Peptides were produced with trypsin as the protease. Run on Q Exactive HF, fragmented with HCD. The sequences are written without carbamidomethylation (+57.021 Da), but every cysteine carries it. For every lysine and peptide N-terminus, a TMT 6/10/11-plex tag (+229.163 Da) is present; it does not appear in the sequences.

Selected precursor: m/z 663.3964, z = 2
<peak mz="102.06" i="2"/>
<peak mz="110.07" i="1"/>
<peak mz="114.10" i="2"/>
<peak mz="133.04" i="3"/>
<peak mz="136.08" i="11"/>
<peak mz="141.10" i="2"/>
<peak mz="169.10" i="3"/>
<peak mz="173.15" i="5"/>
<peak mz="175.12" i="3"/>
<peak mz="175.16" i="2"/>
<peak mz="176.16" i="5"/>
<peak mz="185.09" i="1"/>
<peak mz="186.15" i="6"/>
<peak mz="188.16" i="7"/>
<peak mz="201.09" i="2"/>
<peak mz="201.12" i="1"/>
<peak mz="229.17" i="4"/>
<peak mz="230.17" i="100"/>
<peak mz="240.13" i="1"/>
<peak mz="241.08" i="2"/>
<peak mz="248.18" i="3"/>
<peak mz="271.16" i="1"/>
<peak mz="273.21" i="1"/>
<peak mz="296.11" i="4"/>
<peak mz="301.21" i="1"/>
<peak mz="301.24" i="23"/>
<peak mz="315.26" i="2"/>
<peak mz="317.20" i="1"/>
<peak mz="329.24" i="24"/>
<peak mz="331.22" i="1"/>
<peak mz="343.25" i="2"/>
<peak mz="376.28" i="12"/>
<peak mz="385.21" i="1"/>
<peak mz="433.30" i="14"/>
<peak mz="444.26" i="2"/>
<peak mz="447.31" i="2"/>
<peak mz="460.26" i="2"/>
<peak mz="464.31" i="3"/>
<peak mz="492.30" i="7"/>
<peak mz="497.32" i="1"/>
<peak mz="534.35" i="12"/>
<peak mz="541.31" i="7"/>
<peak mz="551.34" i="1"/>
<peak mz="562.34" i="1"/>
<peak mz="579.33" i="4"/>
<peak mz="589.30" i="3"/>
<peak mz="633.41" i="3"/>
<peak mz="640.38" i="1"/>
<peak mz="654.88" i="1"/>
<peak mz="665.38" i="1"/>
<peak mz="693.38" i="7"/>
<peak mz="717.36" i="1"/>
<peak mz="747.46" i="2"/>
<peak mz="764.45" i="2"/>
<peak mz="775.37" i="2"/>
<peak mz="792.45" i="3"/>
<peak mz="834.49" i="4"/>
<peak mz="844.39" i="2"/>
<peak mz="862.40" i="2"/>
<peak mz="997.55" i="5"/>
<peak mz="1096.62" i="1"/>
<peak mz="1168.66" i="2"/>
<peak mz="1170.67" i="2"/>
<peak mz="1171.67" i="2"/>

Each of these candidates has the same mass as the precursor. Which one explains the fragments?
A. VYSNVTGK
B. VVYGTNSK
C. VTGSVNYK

Final answer: A, VYSNVTGK.

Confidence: confident
Labelled peaks:
  376.28 y1
  433.30 y2
  534.35 y3
  633.41 y4
  747.46 y5
  834.49 y6
  997.55 y7
  329.24 b1
  492.30 b2
  579.33 b3
  693.38 b4
  792.45 b5
  301.24 a1
  464.31 a2
  551.34 a3
  665.38 a4
  764.45 a5
  654.88 p-NH3 2+
  136.08 Y immonium
  230.17 intact tag